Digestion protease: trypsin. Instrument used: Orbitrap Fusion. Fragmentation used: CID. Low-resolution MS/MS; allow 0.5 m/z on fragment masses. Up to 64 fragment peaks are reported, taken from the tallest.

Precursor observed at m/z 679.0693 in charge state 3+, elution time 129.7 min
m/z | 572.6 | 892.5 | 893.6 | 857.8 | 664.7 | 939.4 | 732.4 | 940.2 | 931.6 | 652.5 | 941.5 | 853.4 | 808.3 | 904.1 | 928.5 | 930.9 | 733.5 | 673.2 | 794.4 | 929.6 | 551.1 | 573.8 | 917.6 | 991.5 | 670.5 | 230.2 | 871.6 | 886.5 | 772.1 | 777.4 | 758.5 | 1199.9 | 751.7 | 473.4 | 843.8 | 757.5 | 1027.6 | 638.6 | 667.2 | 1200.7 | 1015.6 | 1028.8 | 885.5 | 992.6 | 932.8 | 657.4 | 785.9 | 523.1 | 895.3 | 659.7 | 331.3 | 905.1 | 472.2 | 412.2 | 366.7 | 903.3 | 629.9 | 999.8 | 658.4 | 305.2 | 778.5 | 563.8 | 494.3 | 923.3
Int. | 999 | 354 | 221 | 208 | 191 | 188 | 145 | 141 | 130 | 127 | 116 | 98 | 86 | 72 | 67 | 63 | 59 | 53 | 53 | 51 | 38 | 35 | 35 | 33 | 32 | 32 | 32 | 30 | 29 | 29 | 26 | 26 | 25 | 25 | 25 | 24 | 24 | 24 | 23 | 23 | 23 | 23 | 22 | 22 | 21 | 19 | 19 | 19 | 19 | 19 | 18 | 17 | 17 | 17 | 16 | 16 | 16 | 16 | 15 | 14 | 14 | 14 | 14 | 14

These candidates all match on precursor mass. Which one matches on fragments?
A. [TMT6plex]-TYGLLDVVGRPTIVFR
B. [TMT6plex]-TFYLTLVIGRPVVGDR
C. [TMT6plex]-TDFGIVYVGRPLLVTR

[TMT6plex]-TYGLLDVVGRPTIVFR, choice A. The matched b and y ions number 19 for A, 3 for B and 3 for C.

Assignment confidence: very strong
Matched peaks: 732.4 y6, 473.4 y8 2+ +GR, 572.6 y10 2+ +VV, 853.4 y15 2+, 494.3 b2 +[TMT6plex]-TY, 777.4 b5 +GLL, 892.5 b6 +D, 991.5 b7 +V, 652.5 b10 2+ +VGR, 808.3 b13 2+ +PTI, 857.8 b14 2+ +V, 928.5 y8-NH3, 1027.6 y9-NH3, 733.5 y6 iso1, 778.5 b5 iso1, 893.6 b6 iso1, 929.6 y8-NH3 iso1, 992.6 b7 iso1